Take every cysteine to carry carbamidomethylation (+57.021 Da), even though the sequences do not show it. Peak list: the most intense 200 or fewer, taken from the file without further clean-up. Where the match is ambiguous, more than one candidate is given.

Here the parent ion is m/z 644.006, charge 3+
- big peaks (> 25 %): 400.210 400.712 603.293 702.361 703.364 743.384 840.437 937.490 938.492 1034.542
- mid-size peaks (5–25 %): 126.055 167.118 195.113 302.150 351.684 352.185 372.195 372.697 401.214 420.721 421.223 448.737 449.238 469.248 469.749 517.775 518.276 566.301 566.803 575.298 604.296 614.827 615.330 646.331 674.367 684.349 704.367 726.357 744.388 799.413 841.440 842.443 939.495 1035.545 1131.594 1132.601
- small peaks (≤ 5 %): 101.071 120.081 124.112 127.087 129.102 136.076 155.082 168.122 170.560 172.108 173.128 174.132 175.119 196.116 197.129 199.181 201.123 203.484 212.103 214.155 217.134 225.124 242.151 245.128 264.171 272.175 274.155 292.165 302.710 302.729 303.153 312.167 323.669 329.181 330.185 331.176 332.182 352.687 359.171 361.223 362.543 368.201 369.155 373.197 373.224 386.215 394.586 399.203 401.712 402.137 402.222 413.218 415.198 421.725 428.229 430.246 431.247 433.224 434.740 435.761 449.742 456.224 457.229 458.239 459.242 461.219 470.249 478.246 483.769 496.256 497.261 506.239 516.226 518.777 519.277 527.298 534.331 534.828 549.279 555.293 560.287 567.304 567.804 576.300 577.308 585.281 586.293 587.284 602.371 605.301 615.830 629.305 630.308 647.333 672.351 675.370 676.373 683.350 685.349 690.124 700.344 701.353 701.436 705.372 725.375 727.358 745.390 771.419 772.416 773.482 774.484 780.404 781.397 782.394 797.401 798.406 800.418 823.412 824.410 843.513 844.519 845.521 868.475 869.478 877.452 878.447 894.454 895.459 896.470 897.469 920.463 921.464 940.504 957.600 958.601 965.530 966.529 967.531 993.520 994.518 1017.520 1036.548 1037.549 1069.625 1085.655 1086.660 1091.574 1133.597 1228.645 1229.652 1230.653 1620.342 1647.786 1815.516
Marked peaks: 175.119 (y1) | 386.215 (y4) | 549.279 (y5) | 646.331 (y6) | 323.669 (y6 2+) | 743.384 (y7) | 372.195 (y7 2+) | 840.437 (y8) | 420.721 (y8 2+) | 937.490 (y9) | 469.248 (y9 2+) | 1034.542 (y10) | 517.775 (y10 2+) | 1131.594 (y11) | 566.301 (y11 2+) | 1228.645 (y12) | 614.827 (y12 2+) | 245.128 (b2) | 302.150 (b3) | 399.203 (b4) | 456.224 (b5) | 603.293 (b6) | 702.361 (b7) | 799.413 (b8) | 896.470 (b9) | 993.520 (b10) | 312.167 (y3-NH3) | 629.305 (y6-NH3) | 726.357 (y7-NH3) | 823.412 (y8-NH3) | 920.463 (y9-NH3) | 1017.520 (y10-NH3) | 585.281 (b6-H2O) | 684.349 (b7-H2O) | 781.397 (b8-H2O) | 217.134 (a2) | 274.155 (a3) | 428.229 (a5) | 575.298 (a6) | 674.367 (a7) | 771.419 (a8) | 868.475 (a9) | 965.530 (a10) | 127.087 (int GP-CO) | 155.082 (int GP) | 167.118 (int PP-CO) | 195.113 (int PP) | 197.129 (int VP) | 212.103 (int GPG) | 292.165 (int PPP) | 359.171 (int FGPG) | 415.198 (int PPYG) | 120.081 (Imm-F) | 136.076 (Imm-Y) | 168.122 (int PP-CO isotope) | 196.116 (int PP isotope) | 303.153 (b3 isotope) | 372.697 (y7 2+ isotope) | 373.197 (y7 2+ 2nd isotope) | 421.223 (y8 2+ isotope) | 421.725 (y8 2+ 2nd isotope) | 457.229 (b5 isotope) | 469.749 (y9 2+ isotope) | 470.249 (y9 2+ 2nd isotope) | 518.276 (y10 2+ isotope) | 518.777 (y10 2+ 2nd isotope) | 519.277 (y10 2+ 3rd isotope) | 566.803 (y11 2+ isotope) | 567.304 (y11 2+ 2nd isotope) | 567.804 (y11 2+ 3rd isotope) | 576.300 (a6 isotope) | 577.308 (a6 2nd isotope) | 604.296 (b6 isotope) | 605.301 (b6 2nd isotope) | 615.330 (y12 2+ isotope) | 615.830 (y12 2+ 2nd isotope) | 630.308 (y6-NH3 isotope) | 647.333 (y6 isotope) | 675.370 (a7 isotope) | 676.373 (a7 2nd isotope) | 685.349 (b7-H2O isotope) | 703.364 (b7 isotope) | 704.367 (b7 2nd isotope) | 705.372 (b7 3rd isotope) | 727.358 (y7-NH3 isotope) | 744.388 (y7 isotope) | 745.390 (y7 2nd isotope) | 772.416 (a8 isotope) | 782.394 (b8-H2O isotope) | 800.418 (b8 isotope) | 824.410 (y8-NH3 isotope) | 841.440 (y8 isotope) | 842.443 (y8 2nd isotope) | 869.478 (a9 isotope) | 897.469 (b9 isotope) | 921.464 (y9-NH3 isotope) | 938.492 (y9 isotope) | 939.495 (y9 2nd isotope) | 940.504 (y9 3rd isotope) | 966.529 (a10 isotope) | 967.531 (a10 2nd isotope) | 994.518 (b10 isotope) | 1035.545 (y10 isotope) | 1036.548 (y10 2nd isotope) | 1037.549 (y10 3rd isotope) | 1132.601 (y11 isotope) | 1133.597 (y11 2nd isotope) | 1229.652 (y12 isotope) | 1230.653 (y12 2nd isotope)
Peptide matches: {"PFGPGFVPPPPPPPYGPGR": 0.99}
Mods: none
Chemical formula: C96H132N22O21
Calculated monoisotopic mass: 1928.9937 Da
Intensity explained: 78%
Protein's organism: Homo sapiens
Neutral mass: 1928.996 Da

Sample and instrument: Derived from Homo sapiens. Experimental condition: material: saliva; clinical group: healthy; fraction: 6. Ions fragmented via HCD.